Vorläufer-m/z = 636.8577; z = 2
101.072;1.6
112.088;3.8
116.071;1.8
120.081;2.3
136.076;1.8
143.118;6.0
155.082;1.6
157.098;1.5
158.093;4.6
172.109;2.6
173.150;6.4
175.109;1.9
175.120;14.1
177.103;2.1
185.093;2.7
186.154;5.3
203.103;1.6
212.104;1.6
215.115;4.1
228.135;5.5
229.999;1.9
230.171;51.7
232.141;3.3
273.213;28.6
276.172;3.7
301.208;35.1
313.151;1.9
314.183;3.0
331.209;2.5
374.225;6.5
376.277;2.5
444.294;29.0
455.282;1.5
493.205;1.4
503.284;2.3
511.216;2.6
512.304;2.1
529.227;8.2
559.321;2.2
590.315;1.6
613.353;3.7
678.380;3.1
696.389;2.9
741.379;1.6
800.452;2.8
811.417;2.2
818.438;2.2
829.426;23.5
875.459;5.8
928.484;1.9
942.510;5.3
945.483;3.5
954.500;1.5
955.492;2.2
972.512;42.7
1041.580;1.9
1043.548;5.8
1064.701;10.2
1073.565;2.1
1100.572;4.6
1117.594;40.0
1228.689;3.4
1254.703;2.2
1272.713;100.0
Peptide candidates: {"[TMT6plex]-APGGTTDIVGR": 0.99}
Calculated monoisotopic mass: 1271.7037 Da
Error: -2.2 ppm
Backbone bonds with an ion: 10 of 10
Taxon: Cupriavidus necator
Cleavage: one end was not made by the enzyme
Marked peaks: 112.088 (R-NH3 immonium), 155.082 (int PG), 157.098 (int VG), 158.093 (y1-NH3), 175.109 (int TT-CO), 175.120 (y1), 185.093 (int TT-H2O), 203.103 (int TT), 212.104 (int PGG), 215.115 (y2-NH3), 230.171 (whole tag), 232.141 (y2), 273.213 (a1), 301.208 (b1), 313.151 (int PGGT), 314.183 (y3-NH3), 331.209 (y3), 444.294 (y4), 455.282 (b3), 512.304 (b4), 529.227 (int PGGTTD), 559.321 (y5), 613.353 (b5), 696.389 (b6-H2O), 811.417 (b7-H2O), 818.438 (y8), 829.426 (b7), 875.459 (y9), 942.510 (b8), 954.500 (y10-H2O), 955.492 (y10-NH3), 972.512 (y10), 1041.580 (b9), 1272.713 (precursor)

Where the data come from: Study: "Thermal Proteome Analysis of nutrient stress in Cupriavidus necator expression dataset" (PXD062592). The specimen is from Cupriavidus necator H16. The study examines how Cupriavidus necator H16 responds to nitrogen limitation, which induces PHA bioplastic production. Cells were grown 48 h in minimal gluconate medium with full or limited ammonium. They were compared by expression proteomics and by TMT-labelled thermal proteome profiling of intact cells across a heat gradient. Cells lysed in urea or heated over a 30–100 °C gradient then lysed; tryptic digestion, TMT-10plex labelling for thermal profiling; nano-LC C18, 300 min gradient; Q Exactive positive mode, top-12 DDA HCD; MaxQuant search. The sample: strain: H16; material: cells. The peptides come from proteins digested with trypsin. Data acquired on Q Exactive. Multiply charged fragments may be listed at their singly charged m/z, since the data were charge-deconvoluted.